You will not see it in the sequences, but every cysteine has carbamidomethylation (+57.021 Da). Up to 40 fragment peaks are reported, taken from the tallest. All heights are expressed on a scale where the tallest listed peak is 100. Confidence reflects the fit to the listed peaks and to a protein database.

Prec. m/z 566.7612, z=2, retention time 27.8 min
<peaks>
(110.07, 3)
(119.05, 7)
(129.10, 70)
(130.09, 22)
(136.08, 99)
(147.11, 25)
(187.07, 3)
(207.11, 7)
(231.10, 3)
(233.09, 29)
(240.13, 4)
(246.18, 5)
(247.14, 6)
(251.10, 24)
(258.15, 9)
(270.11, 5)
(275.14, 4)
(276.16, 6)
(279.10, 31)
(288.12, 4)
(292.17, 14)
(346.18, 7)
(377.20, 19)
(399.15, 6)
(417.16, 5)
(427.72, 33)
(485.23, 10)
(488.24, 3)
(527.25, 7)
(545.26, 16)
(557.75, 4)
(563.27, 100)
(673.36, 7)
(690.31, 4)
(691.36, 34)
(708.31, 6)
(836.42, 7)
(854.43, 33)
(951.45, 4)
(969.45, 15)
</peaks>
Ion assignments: 129.10 is y1-H2O, 130.09 is y1-NH3, 136.08 is Imm-Y, 147.11 is y1, 187.07 is int(GE), 231.10 is int(ET), 251.10 is a2, 258.15 is y2-H2O, 270.11 is int(GET-H2O), 276.16 is y2, 279.10 is b2, 288.12 is int(GET), 292.17 is int(YK), 346.18 is y6²⁺, 377.20 is y3, 417.16 is int(GETE), 427.72 is y7²⁺, 485.23 is y8²⁺, 488.24 is y4-H2O, 545.26 is y5-H2O, 557.75 is p-H2O²⁺, 563.27 is y5, 673.36 is y6-H2O, 691.36 is y6, 836.42 is y7-H2O, 854.43 is y7, 951.45 is y8-H2O, 969.45 is y8
Possible identities:
#1 YDYKGETEK (confidence 0.99)
Theoretical neutral mass: 1131.5084 Da | Precursor mass error: -0.5 ppm | Matched intensity: 87% | From protein: Hematopoietic lineage cell-specific protein (HCLS1, P14317) | Residues: 175-183

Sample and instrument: Sample species: Homo sapiens. Fragmentation = HCD.